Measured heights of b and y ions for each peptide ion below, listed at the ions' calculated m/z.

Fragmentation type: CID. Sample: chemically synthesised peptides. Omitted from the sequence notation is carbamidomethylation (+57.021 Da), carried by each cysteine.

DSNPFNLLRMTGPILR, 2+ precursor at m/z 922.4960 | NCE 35
288.2030	1	y2
317.1092	1	b3
401.2871	1	y3
414.1619	1	b4
472.2789	1	y8(2+)
498.3398	1	y4
528.8210	1	y9(2+)
529.2749	1	b9(2+)
555.3613	4	y5
561.2303	1	b5
585.3630	1	y10(2+)
594.7952	1	b10(2+)
642.3845	1	y11(2+)
645.3190	1	b11(2+)
656.4090	3	y6
673.8297	1	b12(2+)
675.2733	1	b6
715.9186	1	y12(2+)
722.3561	1	b13(2+)
764.4451	6	y13(2+)
778.8981	3	b14(2+)
787.4495	29	y7
788.3574	25	b7
821.4665	3	y14(2+)
835.4402	1	b15(2+)
864.9825	100	y15(2+)
901.4414	6	b8
943.5506	1	y8
1056.6346	1	y9
1057.5425	1	b9
1169.7188	1	y10
1188.5830	1	b10
1283.7616	1	y11
1289.6307	2	b11
1346.6521	1	b12
1430.8301	1	y12
1443.7050	1	b13
1527.8828	1	y13
1556.7889	1	b14
1641.9258	1	y14
1669.8730	3	b15

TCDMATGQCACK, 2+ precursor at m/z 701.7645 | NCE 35
262.0856	15	b2
307.1435	12	y2
362.1493	1	y6(2+)
377.1125	27	b3
378.1806	11	y3
448.1917	1	y8(2+)
508.1530	13	b4
538.2112	38	y4
571.2254	4	y10(2+)
579.1901	29	b5
651.2407	9	y11(2+)
666.2698	17	y5
680.2379	36	b6
723.2913	69	y6
737.2593	2	b7
824.3389	100	y7
865.3179	13	b8
895.3760	55	y8
1025.3485	6	b9
1026.4165	21	y9
1096.3856	9	b10
1141.4435	63	y10
1256.4163	13	b11
1301.4741	1	y11

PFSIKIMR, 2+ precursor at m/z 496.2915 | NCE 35
175.1190	16	y1
245.1284	16	b2
274.1729	5	y4(2+)
287.1734	3	b5(2+)
306.1594	5	y2
330.7149	3	y5(2+)
332.1605	16	b3
374.2309	23	y6(2+)
409.2357	8	b7(2+)
419.2435	20	y3
445.2445	8	b4
447.7651	26	y7(2+)
547.3384	25	y4
573.3395	25	b5
660.4225	15	y5
686.4236	24	b6
747.4545	100	y6
817.4641	7	b7
894.5229	9	y7

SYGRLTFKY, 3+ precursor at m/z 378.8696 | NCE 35
182.0812	3	y1
229.1259	1	y3(2+)
251.1026	24	b2
279.6497	1	y4(2+)
289.1583	1	b5(2+)
308.1241	1	b3
310.1761	1	y2
336.1918	1	y5(2+)
339.6821	2	b6(2+)
413.2163	1	b7(2+)
414.2423	1	y6(2+)
442.7531	100	y7(2+)
457.2445	3	y3
464.2252	1	b4
524.2847	35	y8(2+)
558.2922	2	y4
577.3093	1	b5
671.3763	1	y5
678.3569	1	b6
825.4254	1	b7
827.4774	1	y6
884.4988	1	y7

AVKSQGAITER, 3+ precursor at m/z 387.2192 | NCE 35
150.1075	1	b3(2+)
171.1128	16	b2
175.1190	7	y1
203.1082	6	y3(2+)
257.6528	2	b5(2+)
259.6503	33	y4(2+)
286.1635	6	b6(2+)
295.1689	4	y5(2+)
299.2078	7	b3
304.1616	22	y2
321.6821	71	b7(2+)
323.6796	4	y6(2+)
378.2242	59	b8(2+)
387.7089	1	y7(2+)
405.2092	91	y3
428.7480	9	b9(2+)
431.2249	3	y8(2+)
493.2693	55	b10(2+)
495.2724	100	y9(2+)
514.2984	7	b5
518.2933	71	y4
544.8066	13	y10(2+)
571.3198	10	b6
589.3304	2	y5
642.3569	31	b7
646.3519	4	y6
755.4410	3	b8
774.4105	1	y7
856.4887	1	b9
861.4424	1	y8

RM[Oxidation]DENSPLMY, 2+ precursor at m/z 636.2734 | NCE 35
182.0812	1	y1
304.1438	1	b2
313.1216	10	y2
375.1478	1	b6(2+)
419.1707	1	b3
423.6742	1	b7(2+)
426.2057	1	y3
480.2162	18	b8(2+)
523.2585	20	y4
545.7365	100	b9(2+)
548.2133	1	b4
610.2905	3	y5
662.2562	4	b5
724.3334	1	y6
749.2883	19	b6
846.3411	1	b7
853.3760	1	y7
959.4251	32	b8
968.4030	1	y8
1090.4656	9	b9
1115.4384	1	y9

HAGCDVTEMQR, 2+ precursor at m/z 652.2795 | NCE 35
209.1033	19	b2
266.1248	2	b3
271.0948	1	b5(2+)
303.1775	4	y2
320.6290	7	b6(2+)
371.1529	2	b7(2+)
382.1920	1	y6(2+)
426.1554	5	b4
434.2180	16	y3
501.1944	2	b9(2+)
519.7208	4	y8(2+)
541.1824	18	b5
563.2606	6	y4
565.2237	4	b10(2+)
583.7501	5	y10(2+)
640.2508	9	b6
664.3083	16	y5
741.2985	2	b7
763.3767	27	y6
870.3411	9	b8
878.4036	12	y7
1001.3815	3	b9
1038.4343	11	y8
1095.4558	100	y9
1129.4401	6	b10
1166.4929	30	y10

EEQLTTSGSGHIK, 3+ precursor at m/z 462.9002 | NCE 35
147.1128	1	y1
199.1315	1	y3(2+)
227.6423	1	y4(2+)
259.0925	1	b2
260.1969	1	y2
271.1583	1	y5(2+)
299.6690	1	y6(2+)
343.1850	4	y7(2+)
387.1510	1	b3
393.7089	27	y8(2+)
397.2558	1	y3
444.2327	100	y9(2+)
454.2773	10	y4
500.7747	26	y10(2+)
541.3093	1	y5
564.2518	1	b11(2+)
564.8040	24	y11(2+)
598.3307	2	y6
601.2828	1	b5
620.7938	1	b12(2+)
629.3253	1	y12(2+)
685.3628	2	y7
702.3304	1	b6
786.4105	1	y8
887.4581	1	y9
1000.5422	1	y10